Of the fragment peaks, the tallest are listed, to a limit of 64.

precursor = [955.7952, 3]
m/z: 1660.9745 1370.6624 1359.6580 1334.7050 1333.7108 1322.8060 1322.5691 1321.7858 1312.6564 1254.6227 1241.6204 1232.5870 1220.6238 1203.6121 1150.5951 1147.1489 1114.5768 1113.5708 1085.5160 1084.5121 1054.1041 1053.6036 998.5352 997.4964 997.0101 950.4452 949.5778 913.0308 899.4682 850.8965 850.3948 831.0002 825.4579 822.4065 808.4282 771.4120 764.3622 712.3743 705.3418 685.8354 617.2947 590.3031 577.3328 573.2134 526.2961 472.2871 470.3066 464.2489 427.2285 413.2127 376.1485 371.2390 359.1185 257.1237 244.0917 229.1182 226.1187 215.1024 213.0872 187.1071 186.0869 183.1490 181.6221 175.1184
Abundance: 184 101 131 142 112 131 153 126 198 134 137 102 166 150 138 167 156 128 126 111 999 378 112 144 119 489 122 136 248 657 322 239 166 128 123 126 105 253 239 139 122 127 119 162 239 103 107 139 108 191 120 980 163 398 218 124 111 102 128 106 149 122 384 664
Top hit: GQAFPDYVAAFGNSQAQDVQDWVPVR, probability 0.90
Formula: C129H185N35O40; Explained intensity: 31%; Order taken from the database: G1-Q2, F4-Q15, D21-W22, P24-V25
Fragment annotation:
175.1184 y1
186.0869 b2
257.1237 b3
371.2390 y3
376.1485 PDY internal
470.3066 y4
617.2947 PDYVAA internal
771.4120 y6
899.4682 y7
950.4452 y17-NH3²⁺
998.5352 y8
1113.5708 y9
1114.5768 y9 isotope
1241.6204 y10
1312.6564 y11

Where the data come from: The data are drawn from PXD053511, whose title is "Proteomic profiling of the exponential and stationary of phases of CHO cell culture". Sample source (organism): Cricetulus griseus. Sample details: strain: CHO-K1GS (non-antibody producing); material: cell pellet; medium: CD FortiCHO with 4 mM L-glutamine; treatment: cycloheximide before harvest; dose: 100 µg/ml for 5 min; time: 96 h (exponential phase). The digest was prepared with trypsin. Spectra were recorded on Orbitrap Eclipse using HCD fragmentation.